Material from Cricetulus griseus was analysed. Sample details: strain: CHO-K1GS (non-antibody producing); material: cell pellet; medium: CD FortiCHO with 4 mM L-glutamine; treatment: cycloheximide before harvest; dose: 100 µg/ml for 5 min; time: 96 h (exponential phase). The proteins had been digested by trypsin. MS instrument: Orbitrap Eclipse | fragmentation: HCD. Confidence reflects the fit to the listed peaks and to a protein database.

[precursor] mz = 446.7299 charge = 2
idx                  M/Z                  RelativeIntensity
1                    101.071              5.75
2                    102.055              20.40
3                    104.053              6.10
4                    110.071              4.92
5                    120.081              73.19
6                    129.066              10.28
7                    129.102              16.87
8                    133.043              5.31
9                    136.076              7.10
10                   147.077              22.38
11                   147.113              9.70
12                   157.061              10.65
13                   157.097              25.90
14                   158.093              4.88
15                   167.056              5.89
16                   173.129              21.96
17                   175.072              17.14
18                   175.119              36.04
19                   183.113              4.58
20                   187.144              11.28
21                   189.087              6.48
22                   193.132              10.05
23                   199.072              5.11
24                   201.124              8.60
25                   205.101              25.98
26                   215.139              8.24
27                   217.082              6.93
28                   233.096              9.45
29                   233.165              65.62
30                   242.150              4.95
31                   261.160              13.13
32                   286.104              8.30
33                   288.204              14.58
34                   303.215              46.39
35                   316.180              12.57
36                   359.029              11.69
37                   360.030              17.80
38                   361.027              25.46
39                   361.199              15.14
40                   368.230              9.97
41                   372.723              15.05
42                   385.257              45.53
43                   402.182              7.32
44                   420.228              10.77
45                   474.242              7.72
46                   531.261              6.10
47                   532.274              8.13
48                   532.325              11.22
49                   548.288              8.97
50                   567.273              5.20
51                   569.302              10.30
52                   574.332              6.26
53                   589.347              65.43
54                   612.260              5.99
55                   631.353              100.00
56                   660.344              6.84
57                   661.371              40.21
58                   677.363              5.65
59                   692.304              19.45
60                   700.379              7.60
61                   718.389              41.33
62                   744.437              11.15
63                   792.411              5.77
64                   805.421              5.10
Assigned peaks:
102.055,imm(E)
120.081,imm(F)
147.077,a2
157.061,b2-H2O
158.093,y1-NH3
175.072,b2
175.119,y1
286.104,b3-H2O
288.204,y2
368.230,y3-NH3
385.257,y3
532.325,y4
589.347,y5
700.379,y6-H2O
718.389,y6
805.421,y7
Best candidate: SSEGFPIR - 0.99
Molecular formula: C39H61N11O13
Calculated mass: 891.4450 Da
Matched intensity: 36%
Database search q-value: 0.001
Source protein: Elongator complex protein 1 (Elp1, G3H9F5)
Residues: 595-602
Species: Cricetulus griseus
Measured neutral mass: 891.445 Da
Likely co-fragmented peptide: TMLQC(+57.02)LK (2+, m/z 447.23): y1 147.113, b2 233.096, y3 420.228, b4 474.242, y4 548.288, y5 661.371, y6 792.411